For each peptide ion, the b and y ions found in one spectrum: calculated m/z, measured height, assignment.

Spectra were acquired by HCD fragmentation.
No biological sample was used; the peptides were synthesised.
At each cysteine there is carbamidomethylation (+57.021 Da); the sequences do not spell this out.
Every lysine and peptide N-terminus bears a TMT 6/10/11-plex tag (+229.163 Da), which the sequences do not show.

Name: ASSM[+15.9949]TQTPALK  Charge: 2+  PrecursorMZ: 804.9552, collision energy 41
301.21  34 (b1+)
376.28  57 (y1+)
388.24  23 (b2+)
475.27  23 (b3+)
489.36  26 (y2+)
560.40  8 (y3+)
622.31  5 (b4+)
657.45  100 (y4+)
723.35  3 (b5+)
758.50  19 (y5+)
851.41  5 (b6+)
886.56  15 (y6+)
952.46  3 (b7+)
987.60  7 (y7+)

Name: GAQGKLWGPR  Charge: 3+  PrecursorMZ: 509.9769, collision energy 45
175.12  55 (y1+)
272.17  24 (y2+)
287.19  26 (b1+)
329.19  30 (y3+)
358.23  34 (b2+)
450.79  100 (b5++)
486.29  26 (b3+)
507.33  36 (b6++)
515.27  29 (y4+)
521.82  6 (y7++)
543.31  20 (b4+)
585.85  5 (y8++)
600.37  10 (b7++)
621.37  5 (y9++)
628.36  16 (y5+)
628.88  8 (b8++)
900.57  3 (b5+)
985.61  2 (y6+)
1042.64  8 (y7+)
1170.69  2 (y8+)

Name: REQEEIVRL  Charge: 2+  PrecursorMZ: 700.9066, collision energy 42
132.10  2 (y1+)
288.20  12 (y2+)
386.27  20 (b1+)
386.71  15 (b4++)
387.27  28 (y3+)
451.23  100 (b5++)
500.36  18 (y4+)
507.77  38 (b6++)
508.27  12 (y8++)
515.31  9 (b2+)
557.31  23 (b7++)
629.40  15 (y5+)
635.36  19 (b8++)
643.37  4 (b3+)
758.44  5 (y6+)
772.42  14 (b4+)
886.50  8 (y7+)
901.46  41 (b5+)
1014.54  14 (b6+)
1015.54  20 (y8+)
1113.61  17 (b7+)

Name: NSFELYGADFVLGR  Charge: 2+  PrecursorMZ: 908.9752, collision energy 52
175.12  74 (y1+)
232.14  25 (y2+)
344.21  89 (b1+)
345.22  18 (y3+)
431.25  81 (b2+)
444.29  9 (y4+)
578.31  41 (b3+)
591.36  33 (y5+)
707.36  100 (b4+)
820.44  30 (b5+)
983.50  4 (b6+)
1040.53  2 (b7+)
1226.59  2 (b9+)

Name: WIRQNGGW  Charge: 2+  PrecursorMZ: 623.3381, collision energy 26
205.10  86 (y1+)
262.12  46 (y2+)
407.25  22 (b4++)
416.25  75 (b1+)
464.27  50 (b5++)
492.78  39 (b6++)
521.29  100 (b7++)
529.33  57 (b2+)
561.24  14 (y5+)
685.43  35 (b3+)
717.34  37 (y6+)
830.43  94 (y7+)
927.54  13 (b5+)
1041.58  30 (b7+)

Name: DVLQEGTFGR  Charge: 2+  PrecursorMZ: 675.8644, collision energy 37
175.12  39 (y1+)
232.14  11 (y2+)
345.20  100 (b1+)
379.21  10 (y3+)
444.27  63 (b2+)
480.26  5 (y4+)
537.28  62 (y5+)
557.35  67 (b3+)
666.32  18 (y6+)
685.41  56 (b4+)
794.38  23 (y7+)
814.45  33 (b5+)
871.47  27 (b6+)
907.46  37 (y8+)
972.52  24 (b7+)
1006.53  69 (y9+)
1119.59  5 (b8+)

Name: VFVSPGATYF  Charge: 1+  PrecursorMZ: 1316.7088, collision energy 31
329.15  3 (y2+)
329.24  44 (b1+)
430.20  1 (y3+)
476.31  88 (b2+)
575.38  91 (b3+)
655.31  26 (y6+)
662.41  100 (b4+)
742.34  7 (y7+)
759.46  1 (b5+)
816.48  15 (b6+)
887.52  20 (b7+)
988.57  13 (b8+)
1151.63  6 (b9+)

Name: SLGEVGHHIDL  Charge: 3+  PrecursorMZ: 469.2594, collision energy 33
132.10  27 (y1+)
247.13  19 (y2+)
317.20  10 (b1+)
317.67  5 (y5++)
430.29  24 (b2+)
455.25  10 (b7++)
487.31  52 (b3+)
497.27  13 (y4+)
523.78  40 (b8++)
580.32  8 (b9++)
616.35  100 (b4+)
637.84  34 (b10++)
691.35  17 (y6+)
772.44  12 (b6+)
790.42  8 (y7+)
909.50  22 (b7+)

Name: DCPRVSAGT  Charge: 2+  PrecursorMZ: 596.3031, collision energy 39
120.07  22 (y1+)
177.09  18 (y2+)
335.16  3 (y4+)
344.19  4 (y7++)
345.20  100 (b1+)
379.69  54 (b4++)
429.23  7 (b5++)
434.22  6 (y5+)
472.74  10 (b6++)
505.23  82 (b2+)
508.26  11 (b7++)
536.77  27 (b8++)
602.28  5 (b3+)
687.38  31 (y7+)
847.41  83 (y8+)

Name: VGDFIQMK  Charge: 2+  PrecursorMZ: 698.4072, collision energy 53
329.24  18 (b1+)
376.28  17 (y1+)
386.26  12 (b2+)
501.29  100 (b3+)
507.32  8 (y2+)
635.37  3 (y3+)
648.36  15 (b4+)
761.44  3 (b5+)
889.50  1 (b6+)

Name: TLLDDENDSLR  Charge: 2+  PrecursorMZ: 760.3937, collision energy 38
175.12  70 (y1+)
288.20  12 (y2+)
331.22  54 (b1+)
375.24  100 (y3+)
444.30  37 (b2+)
490.26  6 (y4+)
557.39  23 (b3+)
604.30  16 (y5+)
672.41  33 (b4+)
733.35  37 (y6+)
787.44  34 (b5+)
848.37  28 (y7+)
916.48  11 (b6+)
963.40  7 (y8+)
1030.53  2 (b7+)
1076.49  7 (y9+)
1145.55  10 (b8+)
1189.57  6 (y10+)
1232.58  3 (b9+)
1345.67  3 (b10+)

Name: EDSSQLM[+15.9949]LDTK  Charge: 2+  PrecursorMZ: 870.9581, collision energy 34
359.21  19 (b1+)
376.28  25 (y1+)
474.24  54 (b2+)
477.32  100 (y2+)
561.27  11 (b3+)
592.35  16 (y3+)
648.30  11 (b4+)
705.43  12 (y4+)
776.36  28 (b5+)
852.47  3 (y5+)
889.45  21 (b6+)
965.55  1 (y6+)
1036.48  2 (b7+)
1264.59  5 (b9+)
1267.68  2 (y9+)
1382.70  1 (y10+)

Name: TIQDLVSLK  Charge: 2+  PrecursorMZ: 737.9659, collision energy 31
331.22  37 (b1+)
376.28  50 (y1+)
444.30  44 (b2+)
489.36  20 (y2+)
572.36  25 (b3+)
576.39  72 (y3+)
675.46  42 (y4+)
687.39  100 (b4+)
788.54  86 (y5+)
800.47  37 (b5+)
899.54  58 (b6+)
903.57  37 (y6+)
986.57  24 (b7+)
1031.63  49 (y7+)
1099.66  16 (b8+)
1144.71  30 (y8+)

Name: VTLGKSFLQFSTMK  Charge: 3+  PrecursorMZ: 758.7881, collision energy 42
329.24  69 (b1+)
376.28  100 (y1+)
430.29  50 (b2+)
479.33  11 (b5++)
507.32  35 (y2+)
522.84  31 (b6++)
543.37  19 (b3+)
596.38  43 (b7++)
600.39  11 (b4+)
608.36  27 (y3+)
652.92  28 (b8++)
695.40  41 (y4+)
716.95  35 (b9++)
790.48  7 (b10++)
834.00  4 (b11++)
837.99  3 (y10++)
842.46  27 (y5+)
866.50  6 (y11++)
923.04  3 (y12++)
957.65  4 (b5+)
970.52  16 (y6+)
973.56  6 (y13++)
1044.68  4 (b6+)
1083.61  8 (y7+)
1230.68  4 (y8+)
1317.71  3 (y9+)